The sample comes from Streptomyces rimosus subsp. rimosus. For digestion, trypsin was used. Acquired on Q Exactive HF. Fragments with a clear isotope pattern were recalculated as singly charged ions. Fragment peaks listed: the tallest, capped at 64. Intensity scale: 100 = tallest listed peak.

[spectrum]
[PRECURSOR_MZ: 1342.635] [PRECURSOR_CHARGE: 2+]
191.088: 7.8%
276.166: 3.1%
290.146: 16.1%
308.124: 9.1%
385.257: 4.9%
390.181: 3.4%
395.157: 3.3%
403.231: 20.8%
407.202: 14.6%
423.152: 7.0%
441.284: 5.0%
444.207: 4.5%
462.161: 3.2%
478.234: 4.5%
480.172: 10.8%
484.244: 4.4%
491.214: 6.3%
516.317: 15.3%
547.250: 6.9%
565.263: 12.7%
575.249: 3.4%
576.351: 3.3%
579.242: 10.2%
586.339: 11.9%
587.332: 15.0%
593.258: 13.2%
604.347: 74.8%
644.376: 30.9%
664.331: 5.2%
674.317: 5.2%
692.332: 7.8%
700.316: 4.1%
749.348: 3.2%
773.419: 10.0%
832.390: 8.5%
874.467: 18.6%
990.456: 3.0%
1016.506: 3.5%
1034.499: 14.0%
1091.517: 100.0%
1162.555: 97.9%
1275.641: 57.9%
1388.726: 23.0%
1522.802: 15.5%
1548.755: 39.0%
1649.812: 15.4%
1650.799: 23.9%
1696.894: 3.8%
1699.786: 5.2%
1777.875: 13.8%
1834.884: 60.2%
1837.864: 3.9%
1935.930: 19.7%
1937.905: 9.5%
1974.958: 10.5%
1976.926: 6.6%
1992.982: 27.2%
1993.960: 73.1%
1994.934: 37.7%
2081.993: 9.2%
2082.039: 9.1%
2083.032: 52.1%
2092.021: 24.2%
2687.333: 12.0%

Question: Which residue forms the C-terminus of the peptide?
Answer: R = arginine.

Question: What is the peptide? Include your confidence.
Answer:
#1 GIDSGYVGTGQTC[Carbamidomethyl]LLAGC[Carbamidomethyl]TEGAIIDR (very high)

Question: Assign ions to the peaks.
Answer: {"y10": 1091.517, "y11": 1162.555, "y17": 1834.884, "y12": 1275.641, "y14": 1548.755, "y6": 644.376, "y20": 2092.021, "b17": 1650.799, "y13": 1388.726, "y3": 403.231, "y18": 1935.930, "y8": 874.467, "y2": 290.146, "y15": 1649.812, "y4": 516.317, "y9": 1034.499, "y16": 1777.875, "b6": 593.258, "a6": 565.263, "y19-H2O": 1974.958, "y7": 773.419, "internal SGY": 308.124, "b9-H2O": 832.390, "b7": 692.332, "internal DSGY": 423.152, "b7-H2O": 674.317, "a7": 664.331, "b6-H2O": 575.249, "b8": 749.348}

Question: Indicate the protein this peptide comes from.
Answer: DUF1611 domain-containing protein (SRIMR7_33125, A0ABY3Z9L2), residues 199 to 224.

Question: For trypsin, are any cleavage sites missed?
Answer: It has none.

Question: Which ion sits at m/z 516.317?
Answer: m/z 516.317 = y4; the last 4 residues (IIDR), charge 1+.